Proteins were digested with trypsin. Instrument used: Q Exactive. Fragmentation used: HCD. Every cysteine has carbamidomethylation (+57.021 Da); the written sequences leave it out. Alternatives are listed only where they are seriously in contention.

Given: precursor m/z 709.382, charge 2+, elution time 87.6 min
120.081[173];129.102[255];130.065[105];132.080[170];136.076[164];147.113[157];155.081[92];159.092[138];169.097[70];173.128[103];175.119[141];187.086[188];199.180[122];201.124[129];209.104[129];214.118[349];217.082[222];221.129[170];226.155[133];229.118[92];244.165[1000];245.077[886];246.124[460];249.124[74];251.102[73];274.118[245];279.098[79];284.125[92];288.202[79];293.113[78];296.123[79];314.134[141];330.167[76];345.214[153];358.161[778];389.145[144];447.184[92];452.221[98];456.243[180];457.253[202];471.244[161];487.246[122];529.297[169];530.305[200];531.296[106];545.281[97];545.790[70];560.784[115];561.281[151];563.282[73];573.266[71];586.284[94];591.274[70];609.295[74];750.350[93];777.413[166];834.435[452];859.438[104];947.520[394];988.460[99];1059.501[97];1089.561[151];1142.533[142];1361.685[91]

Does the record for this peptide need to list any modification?
Yes, this peptide carries deamidation on Q2.

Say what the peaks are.
147.11 -> y1 +K; 244.17 -> y2 +P; 345.21 -> y3 +T; 777.41 -> y7; 834.44 -> y8 +G; 947.52 -> y9 +L; 245.08 -> b2 +DQ[Deamidated]; 358.16 -> b3 +L; 471.24 -> b4 +L; 129.10 -> y1-H2O; 226.16 -> y2-H2O; 217.08 -> a2; 330.17 -> a3; 155.08 -> int. GP; 136.08 -> imm(Y)

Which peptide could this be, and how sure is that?
DQ[Deamidated]LLLGPTYATPK
ID confidence: near certain
Other candidates: none close

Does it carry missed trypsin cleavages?
Count: 0.

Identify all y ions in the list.
y1, y2, y3, y7, y8 and y9.

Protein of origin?
Trifunctional enzyme subunit beta, mitochondrial (HADHB, P55084), residues 349 to 361.